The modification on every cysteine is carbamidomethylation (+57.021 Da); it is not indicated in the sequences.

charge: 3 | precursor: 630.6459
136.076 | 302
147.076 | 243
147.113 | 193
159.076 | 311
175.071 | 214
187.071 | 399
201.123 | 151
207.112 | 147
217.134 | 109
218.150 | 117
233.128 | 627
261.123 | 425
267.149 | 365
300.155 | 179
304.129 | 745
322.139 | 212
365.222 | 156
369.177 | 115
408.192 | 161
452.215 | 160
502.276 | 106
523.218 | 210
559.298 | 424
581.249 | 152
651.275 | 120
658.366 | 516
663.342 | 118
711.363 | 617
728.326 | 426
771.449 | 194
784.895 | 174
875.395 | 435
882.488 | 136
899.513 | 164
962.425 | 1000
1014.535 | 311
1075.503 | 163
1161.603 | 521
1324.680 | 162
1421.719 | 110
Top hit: SSFFPYFDQIVGHFAK
Certainty: almost certain, 99%
Mods: none
Elemental formula: C93H124N20O23
Theoretical neutral mass: 1888.9148 Da
Precursor mass error: +0.6 ppm
Intensity explained: 63%
Backbone bonds with an ion: 13 of 15
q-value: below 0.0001
Taxon: Nasonia vitripennis
Peak labels:
- immonium Y, 136.076
- a2, 147.076
- y1, 147.113
- b2, 175.071
- y2-NH3, 201.123
- y2, 218.150
- internal-PY-CO, 233.128
- internal-PY, 261.123
- b3-H2O, 304.129
- b3, 322.139
- y3, 365.222
- internal-FPY, 408.192
- y4, 502.276
- internal-PYFD, 523.218
- y5, 559.298
- internal-PYFDQ, 651.275
- y6, 658.366
- y12²⁺, 711.363
- y7, 771.449
- y13²⁺, 784.895
- y8-NH3, 882.488
- y8, 899.513
- y9, 1014.535
- y10, 1161.603
- y12, 1421.719

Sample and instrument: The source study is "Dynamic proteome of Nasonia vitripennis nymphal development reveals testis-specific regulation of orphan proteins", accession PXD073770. The origin of the sample is Nasonia vitripennis. Cleaved with trypsin. Acquired on Q Exactive HF.